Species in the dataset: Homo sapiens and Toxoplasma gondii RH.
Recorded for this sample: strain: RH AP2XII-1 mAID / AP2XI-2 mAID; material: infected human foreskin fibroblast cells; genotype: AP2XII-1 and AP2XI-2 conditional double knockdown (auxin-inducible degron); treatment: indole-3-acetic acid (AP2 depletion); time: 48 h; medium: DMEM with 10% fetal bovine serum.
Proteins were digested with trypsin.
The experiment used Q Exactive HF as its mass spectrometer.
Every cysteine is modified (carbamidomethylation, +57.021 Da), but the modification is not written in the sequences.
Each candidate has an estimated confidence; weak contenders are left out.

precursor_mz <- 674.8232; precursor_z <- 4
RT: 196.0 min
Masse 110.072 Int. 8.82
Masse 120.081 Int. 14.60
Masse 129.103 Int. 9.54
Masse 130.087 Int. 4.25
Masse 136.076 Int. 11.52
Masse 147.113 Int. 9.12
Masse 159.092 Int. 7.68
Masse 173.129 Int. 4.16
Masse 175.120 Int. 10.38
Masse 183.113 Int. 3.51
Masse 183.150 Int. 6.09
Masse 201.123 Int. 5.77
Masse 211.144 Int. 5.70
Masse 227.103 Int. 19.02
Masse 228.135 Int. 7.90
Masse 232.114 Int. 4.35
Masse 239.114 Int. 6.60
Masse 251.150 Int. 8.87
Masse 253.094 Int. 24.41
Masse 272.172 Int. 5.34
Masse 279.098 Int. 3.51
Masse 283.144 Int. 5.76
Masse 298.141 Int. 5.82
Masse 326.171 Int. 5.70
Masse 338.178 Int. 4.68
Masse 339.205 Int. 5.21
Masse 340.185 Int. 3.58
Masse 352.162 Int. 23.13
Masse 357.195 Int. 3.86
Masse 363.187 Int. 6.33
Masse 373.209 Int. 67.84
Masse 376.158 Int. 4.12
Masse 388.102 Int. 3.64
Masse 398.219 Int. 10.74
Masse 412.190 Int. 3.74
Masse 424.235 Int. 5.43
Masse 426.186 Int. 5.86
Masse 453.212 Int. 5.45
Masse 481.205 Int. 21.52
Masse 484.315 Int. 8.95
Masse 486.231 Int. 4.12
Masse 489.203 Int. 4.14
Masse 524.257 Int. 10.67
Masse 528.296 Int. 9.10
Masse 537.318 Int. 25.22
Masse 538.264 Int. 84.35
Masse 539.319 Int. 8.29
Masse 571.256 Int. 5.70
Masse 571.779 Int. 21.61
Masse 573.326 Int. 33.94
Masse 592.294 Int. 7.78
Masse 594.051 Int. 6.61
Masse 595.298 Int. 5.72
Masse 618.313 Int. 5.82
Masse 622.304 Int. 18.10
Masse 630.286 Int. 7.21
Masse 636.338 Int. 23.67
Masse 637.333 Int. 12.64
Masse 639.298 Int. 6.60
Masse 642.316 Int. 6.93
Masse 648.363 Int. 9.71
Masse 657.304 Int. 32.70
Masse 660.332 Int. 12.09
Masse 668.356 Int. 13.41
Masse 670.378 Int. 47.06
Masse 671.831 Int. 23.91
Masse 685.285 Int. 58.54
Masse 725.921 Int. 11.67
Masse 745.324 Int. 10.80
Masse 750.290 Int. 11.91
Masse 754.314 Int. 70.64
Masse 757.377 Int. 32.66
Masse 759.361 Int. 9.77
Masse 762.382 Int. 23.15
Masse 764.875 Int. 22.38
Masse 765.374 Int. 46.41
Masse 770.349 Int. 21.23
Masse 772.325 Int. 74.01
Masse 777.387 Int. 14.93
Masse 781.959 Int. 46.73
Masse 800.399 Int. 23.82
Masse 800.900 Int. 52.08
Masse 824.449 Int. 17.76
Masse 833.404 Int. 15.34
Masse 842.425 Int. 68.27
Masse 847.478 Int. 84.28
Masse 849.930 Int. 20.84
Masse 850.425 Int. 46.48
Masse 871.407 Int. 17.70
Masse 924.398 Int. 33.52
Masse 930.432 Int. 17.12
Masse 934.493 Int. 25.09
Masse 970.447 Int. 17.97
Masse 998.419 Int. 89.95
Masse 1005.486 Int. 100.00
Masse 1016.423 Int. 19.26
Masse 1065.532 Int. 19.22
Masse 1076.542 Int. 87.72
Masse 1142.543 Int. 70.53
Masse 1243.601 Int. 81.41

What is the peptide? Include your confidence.
DHVEGFSPEVAWVTHYGDSPLPEK
Confidence in the match: 98%

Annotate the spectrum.
1005.486 = y9 | 998.419 = b9 | 1243.601 = y11 | 772.325 = b7 | 754.314 = b7-H2O | 1142.543 = y10 | 842.425 = y8 | 373.209 = y3 | 685.285 = b6 | 670.378 = y6 | 657.304 = a6 | 253.094 = b2 | 671.831 = y12^2+ | 800.399 = y14^2+ | 352.162 = b3 | 764.875 = y13^2+ | 571.779 = y10^2+ | 481.205 = b4 | 849.930 = y15^2+ | 227.103 = int. PE | 622.304 = y11^2+ | 120.081 = imm. F | 136.076 = imm. Y | 129.103 = y1-H2O | 147.113 = y1 | 110.072 = imm. H | 159.092 = imm. W | 642.316 = y17^3+ | 239.114 = int. TH | 183.150 = int. PL-CO | 426.186 = b8-H2O^2+ | 201.123 = int. VT | 211.144 = int. PL | 326.171 = int. PEV | 453.212 = a4 | 130.087 = y1-NH3 | 173.129 = int. VT-CO | 486.231 = int. EVAW | 357.195 = int. VAW | 340.185 = int. LPE | 183.113 = int. VT-H2O

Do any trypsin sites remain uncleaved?
The peptide contains none.

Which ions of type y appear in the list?
y1, y3, y6, y8, y9, y10, y11, y12, y13, y14, y15 and y17.